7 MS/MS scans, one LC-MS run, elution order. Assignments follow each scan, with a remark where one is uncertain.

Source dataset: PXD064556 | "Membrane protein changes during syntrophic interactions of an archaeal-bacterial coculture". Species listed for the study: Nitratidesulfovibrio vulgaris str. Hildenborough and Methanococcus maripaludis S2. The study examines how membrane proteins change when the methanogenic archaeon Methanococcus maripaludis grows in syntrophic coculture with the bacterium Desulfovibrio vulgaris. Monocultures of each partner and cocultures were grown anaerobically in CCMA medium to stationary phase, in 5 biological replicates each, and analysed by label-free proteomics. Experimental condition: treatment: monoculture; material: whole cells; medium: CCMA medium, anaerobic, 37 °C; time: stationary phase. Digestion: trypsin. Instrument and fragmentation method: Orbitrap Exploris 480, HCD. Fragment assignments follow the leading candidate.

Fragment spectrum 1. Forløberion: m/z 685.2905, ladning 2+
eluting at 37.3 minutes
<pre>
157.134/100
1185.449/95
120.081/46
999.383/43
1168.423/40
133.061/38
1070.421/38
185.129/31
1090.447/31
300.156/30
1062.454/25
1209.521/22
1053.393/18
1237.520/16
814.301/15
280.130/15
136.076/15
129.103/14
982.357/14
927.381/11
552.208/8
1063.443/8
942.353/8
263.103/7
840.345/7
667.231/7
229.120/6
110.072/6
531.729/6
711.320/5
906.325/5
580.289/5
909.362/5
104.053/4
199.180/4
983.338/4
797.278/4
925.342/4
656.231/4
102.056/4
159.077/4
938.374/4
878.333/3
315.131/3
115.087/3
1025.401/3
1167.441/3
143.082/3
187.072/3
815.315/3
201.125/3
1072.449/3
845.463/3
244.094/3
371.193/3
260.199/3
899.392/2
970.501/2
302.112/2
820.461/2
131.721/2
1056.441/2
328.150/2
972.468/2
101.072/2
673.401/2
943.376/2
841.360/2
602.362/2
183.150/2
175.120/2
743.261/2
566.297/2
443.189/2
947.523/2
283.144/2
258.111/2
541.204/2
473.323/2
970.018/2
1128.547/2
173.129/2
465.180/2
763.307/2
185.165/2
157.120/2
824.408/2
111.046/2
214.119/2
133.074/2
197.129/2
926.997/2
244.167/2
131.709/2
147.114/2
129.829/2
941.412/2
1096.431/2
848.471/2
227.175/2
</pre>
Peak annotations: y1 +N (133.061) | y2 +F (280.130) | y3 +Y (443.189) | y5 +D(na)S (667.231) | y6 +F (814.301) | y7 +Q (942.353) | y8 +G (999.383) | y9 +A (1070.421) | y10 +D (1185.449) | b2 +AI (185.129) | b3 +D (300.156) | b4 +A (371.193) | b8 (840.345) | b9 +S (927.381) | b10 +Y (1090.447) | b11 +F (1237.520) | y2-NH3 (263.103) | y6-NH3 (797.278) | y7-NH3 (925.342) | y8-NH3 (982.357) | y9-NH3 (1053.393) | y10-H2O (1167.441) | y10-NH3 (1168.423) | a2 (157.134) | a9 (899.392) | a10 (1062.454) | a11 (1209.521) | int DA-CO (159.077) | int DA (187.072) | int ID-CO (201.125) | int ID (229.120) | int DAG (244.094) | Q immonium (101.072) | F immonium (120.081) | Y immonium (136.076)
Possible identities:
- AIDAGQFDSYFN with a sodium ion in place of a proton (+21.982 Da) (unlocalised) (90%)

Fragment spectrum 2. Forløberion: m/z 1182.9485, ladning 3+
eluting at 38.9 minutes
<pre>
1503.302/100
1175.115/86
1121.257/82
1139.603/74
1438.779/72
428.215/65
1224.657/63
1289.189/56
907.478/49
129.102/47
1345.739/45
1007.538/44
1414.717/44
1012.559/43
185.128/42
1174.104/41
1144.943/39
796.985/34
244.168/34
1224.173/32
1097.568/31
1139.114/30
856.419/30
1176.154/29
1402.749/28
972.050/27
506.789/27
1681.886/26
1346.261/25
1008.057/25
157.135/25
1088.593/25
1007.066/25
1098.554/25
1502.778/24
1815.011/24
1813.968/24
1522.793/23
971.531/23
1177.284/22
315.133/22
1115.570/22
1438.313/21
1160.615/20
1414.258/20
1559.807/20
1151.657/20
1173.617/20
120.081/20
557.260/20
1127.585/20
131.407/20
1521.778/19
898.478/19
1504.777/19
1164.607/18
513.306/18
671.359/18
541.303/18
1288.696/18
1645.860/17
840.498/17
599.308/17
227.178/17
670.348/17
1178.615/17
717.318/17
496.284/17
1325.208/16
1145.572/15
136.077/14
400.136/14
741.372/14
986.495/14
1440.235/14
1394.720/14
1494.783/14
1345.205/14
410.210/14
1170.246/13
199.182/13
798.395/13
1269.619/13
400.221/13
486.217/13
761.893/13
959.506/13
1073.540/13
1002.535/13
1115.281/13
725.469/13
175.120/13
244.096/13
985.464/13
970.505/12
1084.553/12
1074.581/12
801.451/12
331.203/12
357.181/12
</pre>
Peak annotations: y2 +PK (244.168) | y3 +S (331.203) | y9²⁺ (400.221) | y11 +GR (1012.559) | y11²⁺ (506.789) | y12 +D (1127.585) | y14²⁺ +TI (671.359) | y16²⁺ +FI (801.451) | y18 +PD (1813.968) | y18²⁺ (907.478) | y19²⁺ +K (971.531) | y20²⁺ +A (1007.066) | y21²⁺ +Y (1088.593) | y22²⁺ +T (1139.114) | y24²⁺ +VA (1224.173) | y25²⁺ +E (1288.696) | y26²⁺ +L (1345.205) | y27²⁺ +D (1402.749) | y29²⁺ +EA (1502.778) | b2 +IA (185.128) | b5 +AGD (428.215) | b6 +I (541.303) | b7 +E (670.348) | b8 +A (741.372) | b9 +D (856.419) | b11 +LE (1098.554) | y1-H2O (129.102) | y18-H2O²⁺ (898.478) | b5-H2O (410.210) | a2 (157.135) | a6 (513.306) | int AGD (244.096) | int AAGD (315.133) | int AGDI (357.181) | F immonium (120.081) | Y immonium (136.077) | y25²⁺ M+1 (1289.189)
Possible identities:
- IAAGDIEADLEVATYAKPDFITIDGRPGATAASPK selected as M+2 (99%)

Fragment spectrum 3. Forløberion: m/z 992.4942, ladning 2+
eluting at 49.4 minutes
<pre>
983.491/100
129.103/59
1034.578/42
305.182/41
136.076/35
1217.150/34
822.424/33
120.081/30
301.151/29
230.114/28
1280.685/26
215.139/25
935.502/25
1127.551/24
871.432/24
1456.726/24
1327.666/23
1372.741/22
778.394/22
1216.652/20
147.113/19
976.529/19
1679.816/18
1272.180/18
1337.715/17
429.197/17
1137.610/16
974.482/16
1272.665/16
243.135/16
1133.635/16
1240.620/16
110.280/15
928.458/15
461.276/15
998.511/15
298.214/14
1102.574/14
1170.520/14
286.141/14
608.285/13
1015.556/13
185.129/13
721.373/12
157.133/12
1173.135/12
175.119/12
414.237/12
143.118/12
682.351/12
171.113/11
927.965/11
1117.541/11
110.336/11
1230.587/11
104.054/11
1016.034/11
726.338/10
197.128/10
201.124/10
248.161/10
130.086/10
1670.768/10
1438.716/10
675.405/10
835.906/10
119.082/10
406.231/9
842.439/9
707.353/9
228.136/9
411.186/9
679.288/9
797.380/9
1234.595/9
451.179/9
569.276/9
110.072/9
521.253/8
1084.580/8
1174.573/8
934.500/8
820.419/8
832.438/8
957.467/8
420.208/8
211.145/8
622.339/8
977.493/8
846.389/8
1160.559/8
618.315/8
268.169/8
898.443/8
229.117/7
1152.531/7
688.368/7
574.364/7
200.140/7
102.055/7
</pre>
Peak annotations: y1 +K (147.113) | y2 +T (248.161) | y3 +G (305.182) | y4 +D (420.208) | y7 +SSL (707.353) | y10 +GVI (976.529) | y11 +E(na) (1127.551) | y12 +I (1240.620) | y13 +S (1327.666) | y14 +E (1456.726) | y15²⁺ +V (778.394) | y16²⁺ +D (835.906) | y17²⁺ +A (871.432) | y18²⁺ +L (927.965) | b2 +EL (243.135) | b4 +AD (429.197) | b16 (1679.816) | y1-H2O (129.103) | y1-NH3 (130.086) | y14-H2O (1438.716) | b4-H2O (411.186) | b7-H2O (726.338) | a1 (102.055) | a2 (215.139) | precursor-H2O²⁺ (983.491) | int ADV (286.141)
Possible identities:
- ELADVESIEGVISSLDGTK + a sodium ion in place of a proton (+21.982 Da) (site open) (90%)

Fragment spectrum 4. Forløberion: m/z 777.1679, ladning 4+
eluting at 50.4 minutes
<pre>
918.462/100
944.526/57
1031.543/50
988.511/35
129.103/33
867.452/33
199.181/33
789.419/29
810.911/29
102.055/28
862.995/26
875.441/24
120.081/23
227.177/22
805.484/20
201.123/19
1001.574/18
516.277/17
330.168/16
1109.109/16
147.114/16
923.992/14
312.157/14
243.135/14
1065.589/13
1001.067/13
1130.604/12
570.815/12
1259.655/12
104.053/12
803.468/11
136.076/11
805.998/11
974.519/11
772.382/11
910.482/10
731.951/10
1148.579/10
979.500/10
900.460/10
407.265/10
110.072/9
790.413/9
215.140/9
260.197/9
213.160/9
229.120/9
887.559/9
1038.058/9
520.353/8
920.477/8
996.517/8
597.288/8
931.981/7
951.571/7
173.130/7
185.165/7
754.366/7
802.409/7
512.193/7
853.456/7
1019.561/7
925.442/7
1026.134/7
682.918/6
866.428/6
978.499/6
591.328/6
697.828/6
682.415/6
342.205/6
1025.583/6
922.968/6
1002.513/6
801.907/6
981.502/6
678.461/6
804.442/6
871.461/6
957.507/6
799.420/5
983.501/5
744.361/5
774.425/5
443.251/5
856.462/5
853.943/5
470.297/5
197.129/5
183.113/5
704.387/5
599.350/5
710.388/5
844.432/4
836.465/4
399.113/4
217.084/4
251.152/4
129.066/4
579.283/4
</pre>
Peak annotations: y1 +K (147.114) | y2 +L (260.197) | y3 +F (407.265) | y4 +I (520.353) | y7 +N(-nh3)GD (789.419) | y8 +E (918.462) | y9 +L (1031.543) | y9²⁺ (516.277) | y10 +V (1130.604) | y11 +E (1259.655) | b2 +II (227.177) | b6 (704.387) | b7 +V (803.468) | b9 +SE (1019.561) | b10 +E (1148.579) | b14²⁺ (810.911) | b15²⁺ +I (867.452) | b16²⁺ +I (923.992) | b17²⁺ +E (988.511) | b18²⁺ +V (1038.058) | b24³⁺ (900.460) | y1-H2O (129.103) | y7-NH3 (772.382) | y15-NH3²⁺ (856.462) | y16-NH3²⁺ (920.477) | b9-NH3 (1002.513) | b14-H2O²⁺ (801.907) | b14-NH3²⁺ (802.409) | b17-H2O²⁺ (979.500) | a2 (199.181) | int VL-CO (185.165) | int DI-CO (201.123) | int VL (213.160) | int IE-CO (215.140) | int SE (217.084) | int DI (229.120) | int IE (243.135) | int DII (342.205) | int EN(-nh3)GD (399.113) | int KDII (470.297) | E immonium (102.055) | F immonium (120.081)
Possible identities:
- IIFSKDVSEETQKDIIEVLEN(-nh3)GDIFLK (70%)

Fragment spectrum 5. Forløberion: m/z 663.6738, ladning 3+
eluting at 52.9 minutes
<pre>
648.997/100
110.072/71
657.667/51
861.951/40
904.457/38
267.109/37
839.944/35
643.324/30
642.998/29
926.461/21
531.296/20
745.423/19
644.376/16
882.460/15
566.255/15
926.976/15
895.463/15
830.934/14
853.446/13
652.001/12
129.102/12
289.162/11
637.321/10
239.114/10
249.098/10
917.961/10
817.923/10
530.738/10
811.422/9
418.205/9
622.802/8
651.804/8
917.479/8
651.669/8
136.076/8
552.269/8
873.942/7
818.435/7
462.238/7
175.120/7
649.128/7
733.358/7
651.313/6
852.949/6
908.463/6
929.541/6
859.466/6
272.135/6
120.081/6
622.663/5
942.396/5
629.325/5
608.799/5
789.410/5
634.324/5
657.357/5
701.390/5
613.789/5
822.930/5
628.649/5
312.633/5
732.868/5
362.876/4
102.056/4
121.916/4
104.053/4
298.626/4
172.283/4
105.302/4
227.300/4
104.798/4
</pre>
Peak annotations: y1 +R (175.120) | y2 +N (289.162) | y3 +E (418.205) | y4 +I (531.296) | y5 +I (644.376) | y6 +T (745.423) | y8 +AL (929.541) | y14²⁺ (811.422) | y15²⁺ +T (861.951) | y16²⁺ +E (926.461) | b2 +HE (267.109) | b5 +TLA (552.269) | b9²⁺ (530.738) | b10²⁺ +A (566.255) | b11²⁺ +L (622.802) | y2-NH3 (272.135) | y15-H2O²⁺ (852.949) | y15-NH3²⁺ (853.446) | y16-H2O²⁺ (917.479) | y16-NH3²⁺ (917.961) | b2-H2O (249.098) | b11-H2O²⁺ (613.789) | a2 (239.114) | precursor-H2O³⁺ (657.667) | E immonium (102.056) | H immonium (110.072)
Possible identities:
- HETLAIVEEALTIIENR plus a calcium ion in place of two protons (+37.947 Da), site not determined (90%)

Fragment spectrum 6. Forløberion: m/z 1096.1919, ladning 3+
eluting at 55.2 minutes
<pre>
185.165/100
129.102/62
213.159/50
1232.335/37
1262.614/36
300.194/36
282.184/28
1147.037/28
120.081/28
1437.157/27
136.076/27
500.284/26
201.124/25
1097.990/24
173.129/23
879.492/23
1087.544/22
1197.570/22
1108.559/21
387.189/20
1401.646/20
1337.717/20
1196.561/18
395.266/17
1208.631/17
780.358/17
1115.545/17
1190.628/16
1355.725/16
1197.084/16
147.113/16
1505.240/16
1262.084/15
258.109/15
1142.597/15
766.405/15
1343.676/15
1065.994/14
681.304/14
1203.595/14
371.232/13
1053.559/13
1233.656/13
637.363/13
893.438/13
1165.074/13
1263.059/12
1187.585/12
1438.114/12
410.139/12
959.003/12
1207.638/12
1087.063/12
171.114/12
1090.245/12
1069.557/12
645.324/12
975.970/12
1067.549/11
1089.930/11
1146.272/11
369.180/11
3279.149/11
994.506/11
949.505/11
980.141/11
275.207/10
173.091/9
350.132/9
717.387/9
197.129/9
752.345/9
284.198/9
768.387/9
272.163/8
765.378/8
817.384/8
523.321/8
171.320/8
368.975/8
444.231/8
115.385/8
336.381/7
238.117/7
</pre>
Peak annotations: y1 +K (147.113) | y2 +K (275.207) | y4 +TF (523.321) | y5 +N (637.363) | y6 +E (766.405) | y7 +L (879.492) | y8 +D (994.506) | y9 +N (1108.559) | y10 +V (1207.638) | y19²⁺ (1147.037) | y20²⁺ +V (1196.561) | y21²⁺ +M (1262.084) | b2 +VI (213.159) | b3 +S (300.194) | b8 (893.438) | y1-H2O (129.102) | y10-NH3 (1190.628) | b3-H2O (282.184) | b4-H2O (395.266) | a2 (185.165) | int ADY (350.132) | int SLAD (387.189) | int DYM (410.139) | F immonium (120.081) | Y immonium (136.076) | y10 M+1 (1208.631)
Possible identities:
- VISLADYMVVNEGNYM(ox)DFVNDLENTFKK selected as M+2 (98%)

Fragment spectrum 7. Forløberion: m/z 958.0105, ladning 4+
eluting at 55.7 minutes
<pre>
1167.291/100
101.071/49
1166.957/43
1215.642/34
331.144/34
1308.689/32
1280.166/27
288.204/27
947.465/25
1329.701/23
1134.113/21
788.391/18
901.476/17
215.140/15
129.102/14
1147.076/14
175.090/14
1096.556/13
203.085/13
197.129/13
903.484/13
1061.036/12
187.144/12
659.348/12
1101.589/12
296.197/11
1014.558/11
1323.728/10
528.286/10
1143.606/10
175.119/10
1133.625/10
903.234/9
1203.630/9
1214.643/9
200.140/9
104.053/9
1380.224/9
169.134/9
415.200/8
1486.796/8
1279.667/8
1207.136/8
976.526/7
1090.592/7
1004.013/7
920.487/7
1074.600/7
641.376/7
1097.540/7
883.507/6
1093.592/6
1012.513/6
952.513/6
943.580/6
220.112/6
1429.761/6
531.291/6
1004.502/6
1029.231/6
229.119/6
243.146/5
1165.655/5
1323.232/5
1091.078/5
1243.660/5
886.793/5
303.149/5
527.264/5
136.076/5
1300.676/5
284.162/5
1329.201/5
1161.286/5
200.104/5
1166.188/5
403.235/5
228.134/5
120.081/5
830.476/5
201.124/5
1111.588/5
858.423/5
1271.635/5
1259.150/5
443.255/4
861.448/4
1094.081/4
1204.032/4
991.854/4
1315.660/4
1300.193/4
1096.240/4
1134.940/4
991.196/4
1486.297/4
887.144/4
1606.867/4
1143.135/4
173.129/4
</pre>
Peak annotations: y1 +R (175.119) | y2 +I (288.204) | y3 +D (403.235) | y4 +Q (531.291) | y5 +Q (659.348) | y6 +E (788.391) | y7 +L (901.476) | y8 +I (1014.558) | y9 +E (1143.606) | y10 +A (1214.643) | y15²⁺ (861.448) | y17²⁺ +GD (947.465) | y18²⁺ +I (1004.013) | y19²⁺ +N (1061.036) | y20²⁺ +A (1096.556) | y21²⁺ +T (1147.076) | y22²⁺ +I (1203.630) | y24²⁺ +PL (1308.689) | y26²⁺ +NK (1429.761) | y27²⁺ +I (1486.297) | y27³⁺ (991.196) | y30³⁺ +SMI (1101.589) | y32³⁺ +PV (1166.957) | b2 +MA (203.085) | b3 +Q (331.144) | b5 +PV (527.264) | b8 +SMI (858.423) | b17-NH3²⁺ (903.484) | a2 (175.090) | a3 (303.149) | int PVS (284.162) | int PVSM (415.200) | int PVSMI (528.286) | int PVSMII (641.376) | Q immonium (101.071) | M immonium (104.053) | y32³⁺ M+1 (1167.291) | y27²⁺ M+1 (1486.796)
Possible identities:
- MAQPVSMIINKPLITANIGDSVAEVAEILEQQDIR plus a sodium ion in place of a proton (+21.982 Da), site not determined (90%)